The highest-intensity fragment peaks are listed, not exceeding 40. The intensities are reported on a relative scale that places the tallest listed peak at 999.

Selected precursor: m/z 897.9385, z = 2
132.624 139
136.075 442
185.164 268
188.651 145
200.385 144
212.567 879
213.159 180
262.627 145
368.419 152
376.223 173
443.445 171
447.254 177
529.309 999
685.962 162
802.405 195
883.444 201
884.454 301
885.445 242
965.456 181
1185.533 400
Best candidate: VLYAYGYYTGDPSK[Acetyl]R
Confidence: high, 99%
Modified residues: acetylation on K14
Elemental formula: C84H119N19O25
Calculated monoisotopic mass: 1793.8625 Da
Error: -0.0 ppm
Explained intensity: 53%
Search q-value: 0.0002
Precursor neutral mass: 1793.862 Da
Interpreted peaks: 529.309 (y4), 802.405 (y7), 965.456 (y8), 1185.533 (y10), 213.159 (b2), 376.223 (b3), 447.254 (b4), 185.164 (a2), 136.075 (Y immonium)

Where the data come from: The sample was taken from Mus musculus. The sample: strain: 3T3-L1; material: differentiating adipocyte cells; extract: acetyl-lysine peptide immunoaffinity enrichment. enzyme=trypsin. These spectra were measured on Q Exactive HF.